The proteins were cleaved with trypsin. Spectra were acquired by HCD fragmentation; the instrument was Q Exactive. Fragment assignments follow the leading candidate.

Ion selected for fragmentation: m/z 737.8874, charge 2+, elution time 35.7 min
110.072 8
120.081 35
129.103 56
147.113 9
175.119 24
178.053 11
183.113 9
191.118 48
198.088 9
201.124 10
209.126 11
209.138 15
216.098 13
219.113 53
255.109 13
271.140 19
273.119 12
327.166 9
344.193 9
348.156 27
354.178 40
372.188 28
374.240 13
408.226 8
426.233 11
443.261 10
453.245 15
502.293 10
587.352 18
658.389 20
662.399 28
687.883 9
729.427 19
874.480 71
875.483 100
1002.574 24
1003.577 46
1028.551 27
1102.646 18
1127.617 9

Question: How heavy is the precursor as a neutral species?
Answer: A neutral mass of 1473.760 Da follows from (m/z − 1.00728) × 2.

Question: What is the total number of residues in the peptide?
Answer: Residue count: 15.

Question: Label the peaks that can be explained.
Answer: y1-H2O = 129.10 | b2 = 219.11 | a2 = 191.12 | imm F = 120.08 | y11 = 1028.55 | b3 = 348.16 | y7 = 658.39 | internal VGN = 271.14 | y8 = 729.43 | y6 = 587.35 | y3 = 374.24 | y12 = 1127.62 | y1 = 147.11

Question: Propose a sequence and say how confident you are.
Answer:
#1 AFEVGNQAAGGVNLK | 99%